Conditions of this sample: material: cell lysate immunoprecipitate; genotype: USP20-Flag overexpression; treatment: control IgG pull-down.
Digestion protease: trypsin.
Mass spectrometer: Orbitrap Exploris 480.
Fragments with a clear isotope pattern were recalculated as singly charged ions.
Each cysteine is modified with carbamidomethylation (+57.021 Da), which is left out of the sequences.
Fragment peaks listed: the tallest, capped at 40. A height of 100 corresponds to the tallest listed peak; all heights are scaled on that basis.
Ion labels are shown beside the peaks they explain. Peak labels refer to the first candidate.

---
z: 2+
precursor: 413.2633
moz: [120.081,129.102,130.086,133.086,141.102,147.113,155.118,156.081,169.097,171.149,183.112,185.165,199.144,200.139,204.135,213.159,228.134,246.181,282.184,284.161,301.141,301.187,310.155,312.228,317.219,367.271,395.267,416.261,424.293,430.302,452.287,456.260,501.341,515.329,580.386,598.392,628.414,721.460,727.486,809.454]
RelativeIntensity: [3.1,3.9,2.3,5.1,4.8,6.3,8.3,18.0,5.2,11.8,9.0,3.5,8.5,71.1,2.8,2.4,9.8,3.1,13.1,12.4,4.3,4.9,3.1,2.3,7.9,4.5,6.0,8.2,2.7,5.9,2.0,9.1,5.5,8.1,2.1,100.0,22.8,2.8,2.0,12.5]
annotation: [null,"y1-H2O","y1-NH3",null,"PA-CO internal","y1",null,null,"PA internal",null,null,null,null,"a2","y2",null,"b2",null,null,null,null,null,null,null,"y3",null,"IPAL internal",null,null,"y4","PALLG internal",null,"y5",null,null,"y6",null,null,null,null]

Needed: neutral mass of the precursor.
824.512 Da; that is (m/z − 1.00728) times 2.

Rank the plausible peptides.
- NIPALLGK | confident

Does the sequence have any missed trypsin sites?
None present.